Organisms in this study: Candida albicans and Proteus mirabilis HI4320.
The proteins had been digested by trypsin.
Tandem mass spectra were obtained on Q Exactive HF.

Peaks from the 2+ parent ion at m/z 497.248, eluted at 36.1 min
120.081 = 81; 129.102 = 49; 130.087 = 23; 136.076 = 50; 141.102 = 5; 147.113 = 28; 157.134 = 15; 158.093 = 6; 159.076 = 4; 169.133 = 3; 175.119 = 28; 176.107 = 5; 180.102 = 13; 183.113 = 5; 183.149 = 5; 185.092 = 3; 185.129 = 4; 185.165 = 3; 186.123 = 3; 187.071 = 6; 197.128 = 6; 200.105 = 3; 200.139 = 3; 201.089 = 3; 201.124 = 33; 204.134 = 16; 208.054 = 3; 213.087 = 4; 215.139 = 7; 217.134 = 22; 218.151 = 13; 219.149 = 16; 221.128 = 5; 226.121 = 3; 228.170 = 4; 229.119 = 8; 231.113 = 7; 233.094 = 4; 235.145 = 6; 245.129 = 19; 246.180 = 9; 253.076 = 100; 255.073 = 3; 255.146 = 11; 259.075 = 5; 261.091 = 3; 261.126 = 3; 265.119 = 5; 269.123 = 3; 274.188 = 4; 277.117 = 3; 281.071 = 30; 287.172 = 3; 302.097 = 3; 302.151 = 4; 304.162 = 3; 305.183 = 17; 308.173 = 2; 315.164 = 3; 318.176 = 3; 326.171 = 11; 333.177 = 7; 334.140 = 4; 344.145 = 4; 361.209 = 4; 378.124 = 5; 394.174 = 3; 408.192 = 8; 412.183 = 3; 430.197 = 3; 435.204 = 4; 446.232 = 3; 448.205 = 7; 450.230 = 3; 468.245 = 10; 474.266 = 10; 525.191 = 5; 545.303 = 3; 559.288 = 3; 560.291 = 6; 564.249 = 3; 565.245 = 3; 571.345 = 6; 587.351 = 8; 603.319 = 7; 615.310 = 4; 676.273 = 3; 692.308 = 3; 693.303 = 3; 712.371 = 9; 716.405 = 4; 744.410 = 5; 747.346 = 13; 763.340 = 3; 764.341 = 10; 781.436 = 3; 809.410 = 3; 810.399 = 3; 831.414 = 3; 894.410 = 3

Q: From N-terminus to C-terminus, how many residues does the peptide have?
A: 9 residues long.

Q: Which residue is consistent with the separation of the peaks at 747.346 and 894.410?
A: Here the gap is 147.064, a match for phenylalanine (F) with its residue mass of 147.068.

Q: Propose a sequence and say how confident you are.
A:
  VFGEIDDAK	99%

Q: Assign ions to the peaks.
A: 120.08 -> imm(F); 129.10 -> y1-H2O; 130.09 -> y1-NH3; 147.11 -> y1; 200.14 -> y2-H2O; 201.12 -> y2-NH3; 218.15 -> y2; 219.15 -> a2; 302.10 -> internal DDA; 304.16 -> b3; 315.16 -> y3-H2O; 333.18 -> y3; 334.14 -> internal FGE; 344.15 -> internal IDD; 430.20 -> y4-H2O; 448.21 -> y4; 747.35 -> y7; 894.41 -> y8
Likely co-fragmented peptide: DLAQEMER (2+, m/z 496.23): 175.12 -> y1; 229.12 -> b2; 435.20 -> y3; 564.25 -> y4; 692.31 -> y5; 763.34 -> y6